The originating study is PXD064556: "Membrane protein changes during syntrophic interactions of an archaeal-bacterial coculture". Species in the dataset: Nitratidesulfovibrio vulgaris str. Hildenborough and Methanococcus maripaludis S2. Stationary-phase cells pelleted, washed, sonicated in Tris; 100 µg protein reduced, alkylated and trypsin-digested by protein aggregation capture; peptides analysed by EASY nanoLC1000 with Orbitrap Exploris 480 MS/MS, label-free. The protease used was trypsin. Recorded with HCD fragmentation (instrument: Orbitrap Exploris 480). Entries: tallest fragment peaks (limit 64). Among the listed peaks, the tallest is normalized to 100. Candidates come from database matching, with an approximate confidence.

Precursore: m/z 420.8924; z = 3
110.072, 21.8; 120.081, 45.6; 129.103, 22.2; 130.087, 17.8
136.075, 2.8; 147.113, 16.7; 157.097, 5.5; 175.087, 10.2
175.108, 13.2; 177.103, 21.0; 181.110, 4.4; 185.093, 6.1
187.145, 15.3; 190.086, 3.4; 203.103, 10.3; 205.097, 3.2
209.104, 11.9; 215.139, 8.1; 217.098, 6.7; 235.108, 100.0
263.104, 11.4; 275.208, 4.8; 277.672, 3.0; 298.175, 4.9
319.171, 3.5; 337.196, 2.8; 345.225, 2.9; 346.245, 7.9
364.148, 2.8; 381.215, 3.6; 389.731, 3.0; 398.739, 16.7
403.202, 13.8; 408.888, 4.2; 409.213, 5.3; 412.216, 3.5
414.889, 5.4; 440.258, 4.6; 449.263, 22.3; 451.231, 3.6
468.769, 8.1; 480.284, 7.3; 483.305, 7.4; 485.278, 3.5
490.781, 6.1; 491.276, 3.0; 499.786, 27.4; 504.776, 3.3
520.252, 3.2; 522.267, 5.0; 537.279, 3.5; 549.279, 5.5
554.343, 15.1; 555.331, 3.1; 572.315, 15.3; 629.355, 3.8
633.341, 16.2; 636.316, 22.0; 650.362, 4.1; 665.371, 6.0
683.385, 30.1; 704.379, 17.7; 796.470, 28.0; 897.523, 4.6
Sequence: DFTTLEAHAKK
Confidence: 99%
Close rivals: none
Modifications: none | Monoisotopic mass: 1259.6510 Da | Share of listed intensity explained: 70% | Stretches of unproven order: D1-F2
Peak assignments: imm(H) = 110.072, imm(F) = 120.081, y(1)-H2O = 129.103, y(1)-NH3 = 130.087, y(1) = 147.113, internal-TT-CO = 175.108, internal-AH-CO = 181.110, internal-TT-H2O = 185.093, internal-TL-CO = 187.145, internal-TT = 203.103, internal-AH = 209.104, internal-TL = 215.139, a(2) = 235.108, b(2) = 263.104, y(2) = 275.208, y(5)(2+) = 277.672, internal-HAK = 337.196, y(3) = 346.245, b(3) = 364.148, y(7)-H2O(2+) = 389.731, y(7)(2+) = 398.739, parent-H2O(3+) = 414.889, y(8)-H2O(2+) = 440.258, y(8)(2+) = 449.263, internal-LEAH = 451.231, y(4) = 483.305, y(9)-H2O(2+) = 490.781, y(9)-NH3(2+) = 491.276, y(9)(2+) = 499.786, y(5) = 554.343, y(6)-H2O = 665.371, y(6) = 683.385, y(7) = 796.470, y(8) = 897.523